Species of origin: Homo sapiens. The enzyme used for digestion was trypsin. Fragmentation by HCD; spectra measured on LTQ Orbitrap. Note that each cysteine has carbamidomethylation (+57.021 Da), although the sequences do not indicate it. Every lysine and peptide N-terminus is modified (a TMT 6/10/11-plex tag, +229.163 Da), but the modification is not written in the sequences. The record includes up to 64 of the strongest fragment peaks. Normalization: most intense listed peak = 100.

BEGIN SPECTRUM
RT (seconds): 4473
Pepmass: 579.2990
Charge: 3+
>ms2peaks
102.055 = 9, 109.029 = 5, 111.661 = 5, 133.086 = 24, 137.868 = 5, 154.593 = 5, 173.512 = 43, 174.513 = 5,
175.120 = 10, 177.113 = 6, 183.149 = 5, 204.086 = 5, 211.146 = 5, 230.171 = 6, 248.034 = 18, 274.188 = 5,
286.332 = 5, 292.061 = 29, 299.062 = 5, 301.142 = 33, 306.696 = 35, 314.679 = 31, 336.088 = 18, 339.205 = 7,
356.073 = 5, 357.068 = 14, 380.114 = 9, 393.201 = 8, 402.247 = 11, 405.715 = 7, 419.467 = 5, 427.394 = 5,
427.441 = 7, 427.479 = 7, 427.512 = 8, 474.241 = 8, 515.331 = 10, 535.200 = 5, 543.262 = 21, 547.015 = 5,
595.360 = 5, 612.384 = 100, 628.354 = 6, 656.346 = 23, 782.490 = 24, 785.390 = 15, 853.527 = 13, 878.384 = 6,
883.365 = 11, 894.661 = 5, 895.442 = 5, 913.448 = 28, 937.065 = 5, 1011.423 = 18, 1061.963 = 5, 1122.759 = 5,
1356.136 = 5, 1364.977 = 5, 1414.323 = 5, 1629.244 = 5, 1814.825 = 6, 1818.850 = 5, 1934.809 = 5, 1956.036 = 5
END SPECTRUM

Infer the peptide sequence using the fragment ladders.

Precursor neutral mass is 1734.875 Da (m/z 579.2990, charge state 3+).

y series (read from the C-terminus; start 19.018, water plus a proton):
y1 175.120: +156.102 = R
y2 274.188: +99.068 = V
y3 402.247: +128.059 = Q
y4 515.331: +113.084 = L/I
y5 612.384: +97.053 = P
y7 782.490: +170.106 = a gap that could be A + V, or G + L/I
y8 853.527: +71.037 = A
How far from the last y ion to MH+? 882.36 = a stretch that the mass alone does not identify

b ions read from the N-terminal end; the starting point is a proton (1.007):
b2 474.241: +473.234 = a gap that could be D + E, or M(+15.99) + P, after taking off the terminal +229.16
b ion 883.365: +409.124 = a stretch that the mass alone does not identify
b ion 1011.423: +128.058 = a gap that could be Q, or A + G

Given the precursor mass, the b ion at 1011.423 and the y ion at 782.490 break bonds that are 57.02 apart: G
Given the precursor mass, the b ion at 1011.423 and the y ion at 612.384 break bonds that are 113.08 apart: L/I

These singly charged ions give only part of the sequence: {473.234}{409.124}AGLPLQVR. L is written for L/I.

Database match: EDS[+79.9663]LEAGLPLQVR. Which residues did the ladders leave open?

473.234 Da is [+229.1629]-ED, whose residues add up to 473.232.
409.124 Da is S[+79.9663]LE, whose residues add up to 409.125.
Total: 1734.876 Da calculated, 1734.875 Da from the precursor.

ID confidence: high
Peaks accounted for: {"imm. E": 102.055, "y1": 175.120, "int(LP-CO)": 183.149, "int(LP)": 211.146, "cleaved tag": 230.171, "y2": 274.188, "y5^2": 306.696, "int(PLQ)": 339.205, "y3": 402.247, "b2": 474.241, "y4": 515.331, "b3-H3PO4": 543.262, "y5-NH3": 595.360, "y5": 612.384, "b4-H3PO4": 656.346, "y7": 782.490, "b5-H3PO4": 785.390, "y8": 853.527, "b5": 883.365, "b7-H3PO4": 913.448, "b7": 1011.423}